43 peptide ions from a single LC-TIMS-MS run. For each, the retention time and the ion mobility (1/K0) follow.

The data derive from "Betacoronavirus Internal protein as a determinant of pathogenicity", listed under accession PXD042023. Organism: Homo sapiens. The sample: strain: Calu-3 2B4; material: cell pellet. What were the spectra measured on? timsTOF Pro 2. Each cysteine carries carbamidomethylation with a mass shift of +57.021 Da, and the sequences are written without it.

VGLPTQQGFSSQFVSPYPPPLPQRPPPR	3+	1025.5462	43.3	1.113
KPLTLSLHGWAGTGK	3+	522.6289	29.6	0.853
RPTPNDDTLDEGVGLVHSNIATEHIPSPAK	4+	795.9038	36.8	1.018
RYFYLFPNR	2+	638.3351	35.6	0.952
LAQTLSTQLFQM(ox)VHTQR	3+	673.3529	37.2	0.955
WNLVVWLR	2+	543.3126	49.6	0.885
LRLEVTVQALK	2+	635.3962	34.7	0.997
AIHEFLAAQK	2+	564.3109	19.4	0.905
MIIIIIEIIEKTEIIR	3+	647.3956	57.8	0.933
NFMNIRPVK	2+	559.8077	24.9	0.898
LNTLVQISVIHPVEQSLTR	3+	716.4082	43.2	0.929
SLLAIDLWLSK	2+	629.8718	52.0	0.930
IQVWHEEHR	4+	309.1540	13.2	0.659
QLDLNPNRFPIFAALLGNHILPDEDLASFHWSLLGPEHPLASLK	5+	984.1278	56.2	1.170
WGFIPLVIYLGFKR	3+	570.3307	55.1	0.914
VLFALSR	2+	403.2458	33.7	0.784
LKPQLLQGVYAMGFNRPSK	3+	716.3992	38.3	1.015
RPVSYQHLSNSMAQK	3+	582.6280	14.5	0.845
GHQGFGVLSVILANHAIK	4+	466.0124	42.6	0.812
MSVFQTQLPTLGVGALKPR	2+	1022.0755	45.2	1.247
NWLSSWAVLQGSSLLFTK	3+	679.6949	55.6	0.973
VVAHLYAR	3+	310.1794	13.4	0.714
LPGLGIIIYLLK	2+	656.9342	57.7	0.951
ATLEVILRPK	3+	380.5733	29.2	0.751
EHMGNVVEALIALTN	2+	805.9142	53.3	1.064
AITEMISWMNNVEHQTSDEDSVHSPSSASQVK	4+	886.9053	42.8	1.078
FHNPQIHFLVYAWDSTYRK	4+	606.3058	39.8	0.868
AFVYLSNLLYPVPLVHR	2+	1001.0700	51.5	1.266
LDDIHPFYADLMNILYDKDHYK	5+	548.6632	49.6	0.860
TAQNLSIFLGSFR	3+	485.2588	46.9	0.792
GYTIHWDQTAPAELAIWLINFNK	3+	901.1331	56.5	1.131
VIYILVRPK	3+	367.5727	30.2	0.746
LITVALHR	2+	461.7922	23.4	0.844
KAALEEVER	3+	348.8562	12.4	0.678
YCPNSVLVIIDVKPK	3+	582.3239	41.4	0.914
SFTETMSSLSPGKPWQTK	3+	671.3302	36.6	0.889
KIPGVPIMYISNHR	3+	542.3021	33.1	0.876
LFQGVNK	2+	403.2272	34.0	0.741
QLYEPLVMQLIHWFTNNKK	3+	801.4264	55.1	1.032
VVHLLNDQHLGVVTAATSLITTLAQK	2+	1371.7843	51.1	1.442
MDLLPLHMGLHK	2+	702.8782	38.5	1.029
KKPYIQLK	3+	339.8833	10.1	0.726
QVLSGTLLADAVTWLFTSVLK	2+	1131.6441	58.6	1.323